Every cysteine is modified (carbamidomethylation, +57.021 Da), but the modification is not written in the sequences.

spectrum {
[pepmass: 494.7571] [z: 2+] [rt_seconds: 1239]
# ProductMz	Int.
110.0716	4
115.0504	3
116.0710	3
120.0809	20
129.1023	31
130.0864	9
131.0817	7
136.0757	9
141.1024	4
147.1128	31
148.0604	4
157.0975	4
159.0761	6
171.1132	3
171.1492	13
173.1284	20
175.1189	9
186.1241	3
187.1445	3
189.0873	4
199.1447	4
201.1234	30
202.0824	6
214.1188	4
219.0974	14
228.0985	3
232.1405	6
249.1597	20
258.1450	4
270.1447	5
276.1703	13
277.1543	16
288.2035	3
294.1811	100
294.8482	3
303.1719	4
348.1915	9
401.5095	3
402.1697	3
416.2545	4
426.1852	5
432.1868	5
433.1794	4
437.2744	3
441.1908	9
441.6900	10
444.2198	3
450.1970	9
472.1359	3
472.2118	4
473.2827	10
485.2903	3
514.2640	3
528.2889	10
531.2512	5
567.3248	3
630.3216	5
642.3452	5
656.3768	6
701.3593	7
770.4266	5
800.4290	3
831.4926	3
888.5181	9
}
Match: TSVAVSPDGR
Confidence: 90%
Theoretical neutral mass: 987.4985 Da; Share of listed intensity explained: 9%; Backbone bonds with an ion: 8 of 9; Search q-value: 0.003; Precursor neutral mass: 987.500 Da; Order not fixed by the main ion series: T1-S2
Assigned peaks:
- y1, 175.1189
- b2, 189.0873
- y2, 232.1405
- b3-H2O, 270.1447
- y4, 444.2198
- y5, 531.2512
- y6, 630.3216
- b7, 642.3452
- y7, 701.3593
- y8, 800.4290

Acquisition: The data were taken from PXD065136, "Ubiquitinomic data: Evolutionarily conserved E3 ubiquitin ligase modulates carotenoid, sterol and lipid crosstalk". Sampled organism(s): Phaffia rhodozyma. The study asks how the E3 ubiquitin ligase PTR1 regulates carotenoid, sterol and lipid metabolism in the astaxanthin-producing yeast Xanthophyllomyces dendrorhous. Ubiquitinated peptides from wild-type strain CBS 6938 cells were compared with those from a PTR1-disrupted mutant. Proteolysis was carried out with trypsin. Spectra from Q Exactive HF-X, fragmentation method HCD.